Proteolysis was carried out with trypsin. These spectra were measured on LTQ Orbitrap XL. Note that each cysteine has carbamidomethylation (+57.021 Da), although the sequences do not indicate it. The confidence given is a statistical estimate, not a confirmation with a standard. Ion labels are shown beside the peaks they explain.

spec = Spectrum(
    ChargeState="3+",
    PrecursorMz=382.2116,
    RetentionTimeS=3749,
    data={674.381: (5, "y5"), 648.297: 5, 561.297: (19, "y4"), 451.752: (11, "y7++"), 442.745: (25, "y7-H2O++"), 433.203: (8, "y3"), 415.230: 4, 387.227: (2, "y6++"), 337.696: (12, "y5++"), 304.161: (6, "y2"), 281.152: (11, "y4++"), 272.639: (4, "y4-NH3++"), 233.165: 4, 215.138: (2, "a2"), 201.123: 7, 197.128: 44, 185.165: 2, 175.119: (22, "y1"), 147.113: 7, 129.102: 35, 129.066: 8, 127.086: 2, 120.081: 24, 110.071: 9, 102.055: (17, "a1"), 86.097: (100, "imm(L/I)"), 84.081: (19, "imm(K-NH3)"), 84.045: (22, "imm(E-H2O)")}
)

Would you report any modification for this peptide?
No reportable modification.

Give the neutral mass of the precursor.
Multiplying (m/z − 1.00728) by 3 gives a neutral mass of 1143.613 Da.

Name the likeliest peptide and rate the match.
EIEVIKEER, probability 99%

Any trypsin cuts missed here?
Missed sites: 1, after K6.

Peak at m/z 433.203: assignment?
The peak at m/z 433.203 comes from y3, that is, the last 3 residues (EER), charge 1+.